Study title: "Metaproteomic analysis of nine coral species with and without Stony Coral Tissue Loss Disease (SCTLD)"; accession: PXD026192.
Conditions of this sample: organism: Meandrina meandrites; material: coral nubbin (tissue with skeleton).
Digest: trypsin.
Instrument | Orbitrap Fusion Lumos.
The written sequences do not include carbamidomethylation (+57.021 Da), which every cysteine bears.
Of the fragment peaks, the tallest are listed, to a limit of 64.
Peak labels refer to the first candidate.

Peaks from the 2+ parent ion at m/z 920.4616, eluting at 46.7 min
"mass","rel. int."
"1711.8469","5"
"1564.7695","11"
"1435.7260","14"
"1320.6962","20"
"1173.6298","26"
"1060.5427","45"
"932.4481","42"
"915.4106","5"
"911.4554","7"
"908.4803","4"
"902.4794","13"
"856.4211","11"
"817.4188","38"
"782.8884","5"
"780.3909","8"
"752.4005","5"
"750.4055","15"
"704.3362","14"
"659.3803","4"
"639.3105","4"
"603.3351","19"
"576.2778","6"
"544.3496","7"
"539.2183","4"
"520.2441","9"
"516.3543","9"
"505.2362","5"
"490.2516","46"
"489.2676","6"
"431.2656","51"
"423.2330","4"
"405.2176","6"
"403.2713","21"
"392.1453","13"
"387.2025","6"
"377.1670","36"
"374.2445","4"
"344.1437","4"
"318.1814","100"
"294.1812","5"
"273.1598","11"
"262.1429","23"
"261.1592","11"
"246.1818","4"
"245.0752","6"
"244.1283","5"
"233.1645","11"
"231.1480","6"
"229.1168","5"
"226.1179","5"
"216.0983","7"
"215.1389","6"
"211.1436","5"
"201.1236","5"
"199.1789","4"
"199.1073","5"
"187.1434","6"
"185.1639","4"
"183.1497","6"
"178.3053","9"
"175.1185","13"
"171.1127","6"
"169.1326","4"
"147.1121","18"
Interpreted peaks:
1060.5427: y9
932.4481: y8
817.4188: y7
1173.6298: y10
1320.6962: y11
1435.7260: y12
704.3362: y6
175.1185: y1
392.1453: int. FED
1564.7695: y13
856.4211: y14^2
520.2441: b4
780.3909: b6
911.4554: prec-H2O^2
387.2025: b3-H2O
405.2176: b3
576.2778: y5
752.4005: a6
505.2362: y4
782.8884: y13^2
915.4106: y8-NH3
1711.8469: y14
539.2183: int. FEDF
Likeliest peptide: KFEDFLKDIQANESR
Confidence in the match: 0.90
Next best: n/a
Modified residues: none
Calculated mass: 1838.9163 Da
Precursor error: -4.1 ppm
Cleavages seen: 12 of 14
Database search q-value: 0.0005
Order not shown by the fragments: N12-S14